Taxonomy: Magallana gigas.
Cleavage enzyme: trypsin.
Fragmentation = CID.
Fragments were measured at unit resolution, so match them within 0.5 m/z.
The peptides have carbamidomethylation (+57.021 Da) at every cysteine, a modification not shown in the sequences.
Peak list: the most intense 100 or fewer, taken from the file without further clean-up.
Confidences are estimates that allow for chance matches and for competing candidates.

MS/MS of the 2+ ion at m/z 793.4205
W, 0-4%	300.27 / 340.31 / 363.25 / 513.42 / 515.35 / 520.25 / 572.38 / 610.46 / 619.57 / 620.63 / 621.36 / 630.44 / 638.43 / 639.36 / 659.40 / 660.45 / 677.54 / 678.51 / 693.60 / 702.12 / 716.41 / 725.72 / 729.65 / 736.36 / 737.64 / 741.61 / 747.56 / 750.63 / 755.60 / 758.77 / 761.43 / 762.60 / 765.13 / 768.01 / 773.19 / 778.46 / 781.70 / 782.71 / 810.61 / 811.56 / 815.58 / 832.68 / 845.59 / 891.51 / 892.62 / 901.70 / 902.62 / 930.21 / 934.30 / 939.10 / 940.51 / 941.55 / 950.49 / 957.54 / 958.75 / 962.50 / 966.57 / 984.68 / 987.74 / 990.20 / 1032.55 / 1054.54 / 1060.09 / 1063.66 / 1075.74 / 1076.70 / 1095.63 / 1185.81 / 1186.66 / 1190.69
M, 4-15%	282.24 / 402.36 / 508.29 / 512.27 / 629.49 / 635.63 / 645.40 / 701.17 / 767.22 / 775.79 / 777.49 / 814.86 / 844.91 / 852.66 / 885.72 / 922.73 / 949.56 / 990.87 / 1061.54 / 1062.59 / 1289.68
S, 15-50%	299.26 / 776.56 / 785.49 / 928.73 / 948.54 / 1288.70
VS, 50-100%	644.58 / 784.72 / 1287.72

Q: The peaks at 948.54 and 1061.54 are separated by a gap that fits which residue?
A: They sit 113.00 apart, and that matches leucine or isoleucine (L/I) (residue mass 113.08).

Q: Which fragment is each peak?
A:
282.24 → b3-NH3
299.26 → b3
402.36 → y4
508.29 → b5-NH3
515.35 → y5
572.38 → y6
610.46 → a6
621.36 → b6-NH3
629.49 → y7
630.44 → y7 iso1
638.43 → b6
639.36 → b6 iso1
644.58 → y13(2+)
701.17 → y14(2+)
776.56 → y8
777.49 → y8 iso1
784.72 → precursor-H2O(2+)
810.61 → b8
811.56 → b8 iso1
891.51 → y9
892.62 → y9 iso1
940.51 → b9-NH3
941.55 → b9-NH3 iso1
948.54 → y10
949.56 → y10 iso1
957.54 → b9
1054.54 → b11-NH3
1061.54 → y11
1062.59 → y11 iso1
1287.72 → y13
1288.70 → y13 iso1

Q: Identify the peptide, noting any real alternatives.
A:
#1 QGIPELGDFGGLGLGR: confident

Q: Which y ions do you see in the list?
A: y4, y5, y6, y7, y8, y9, y10, y11, y13 and y14.